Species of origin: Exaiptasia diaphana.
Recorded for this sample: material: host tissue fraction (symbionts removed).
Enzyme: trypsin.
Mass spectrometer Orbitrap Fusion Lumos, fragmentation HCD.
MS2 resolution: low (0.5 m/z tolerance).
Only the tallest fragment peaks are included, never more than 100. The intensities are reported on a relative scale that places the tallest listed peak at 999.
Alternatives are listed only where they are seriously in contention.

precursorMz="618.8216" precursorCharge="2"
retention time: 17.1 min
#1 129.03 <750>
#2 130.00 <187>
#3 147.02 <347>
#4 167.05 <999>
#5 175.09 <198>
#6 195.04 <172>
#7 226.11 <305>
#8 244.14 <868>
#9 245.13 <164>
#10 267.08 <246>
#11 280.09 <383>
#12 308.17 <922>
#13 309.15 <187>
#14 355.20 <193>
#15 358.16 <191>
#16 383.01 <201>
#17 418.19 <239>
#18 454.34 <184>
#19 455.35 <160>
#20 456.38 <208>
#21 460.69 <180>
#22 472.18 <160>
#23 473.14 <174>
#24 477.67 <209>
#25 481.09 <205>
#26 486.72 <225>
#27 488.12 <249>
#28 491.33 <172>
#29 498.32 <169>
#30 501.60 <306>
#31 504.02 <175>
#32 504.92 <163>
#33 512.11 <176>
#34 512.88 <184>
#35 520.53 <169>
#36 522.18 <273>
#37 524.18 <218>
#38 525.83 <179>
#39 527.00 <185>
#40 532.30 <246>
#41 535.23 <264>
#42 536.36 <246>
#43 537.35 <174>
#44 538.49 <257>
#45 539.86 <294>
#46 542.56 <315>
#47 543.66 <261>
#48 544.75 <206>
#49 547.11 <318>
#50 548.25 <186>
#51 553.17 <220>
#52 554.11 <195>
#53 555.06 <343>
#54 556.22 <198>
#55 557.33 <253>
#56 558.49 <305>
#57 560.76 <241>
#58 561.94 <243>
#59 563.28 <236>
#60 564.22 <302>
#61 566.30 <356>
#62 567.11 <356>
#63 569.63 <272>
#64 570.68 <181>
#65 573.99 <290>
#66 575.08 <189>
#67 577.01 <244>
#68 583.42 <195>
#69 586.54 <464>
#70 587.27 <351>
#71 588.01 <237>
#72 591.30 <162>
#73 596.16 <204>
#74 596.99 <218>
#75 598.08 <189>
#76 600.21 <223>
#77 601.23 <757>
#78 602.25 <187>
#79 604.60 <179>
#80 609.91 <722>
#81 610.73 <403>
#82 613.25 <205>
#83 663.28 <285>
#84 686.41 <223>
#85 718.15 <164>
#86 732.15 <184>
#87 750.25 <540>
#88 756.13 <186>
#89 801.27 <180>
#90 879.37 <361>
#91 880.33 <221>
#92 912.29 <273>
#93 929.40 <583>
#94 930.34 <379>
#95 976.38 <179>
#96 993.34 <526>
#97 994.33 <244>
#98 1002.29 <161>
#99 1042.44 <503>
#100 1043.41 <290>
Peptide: H[Carbamidomethyl]LQQVTDNPK
Probability correct: 75%
Could also be: [Carbamidomethyl]-HLQQVTDNPK - 10%
Protein match: Uncharacterized protein (A0A913YK56); Precursor neutral mass: 1235.629 Da
Fragment matches, taking the likeliest candidate:
129.03: y1-18
147.02: y1
167.05: a1
226.11: y2-18
244.14: y2
280.09: a2
308.17: b2
358.16: y3
418.19: b3-18
473.14: y4
564.22: b4
609.91: precursor-18^2
663.28: b5
801.27: y7
879.37: b7
880.33: b7 13C
929.40: y8
930.34: y8 13C
976.38: b8-17
993.34: b8
994.33: b8 13C
1042.44: y9
1043.41: y9 13C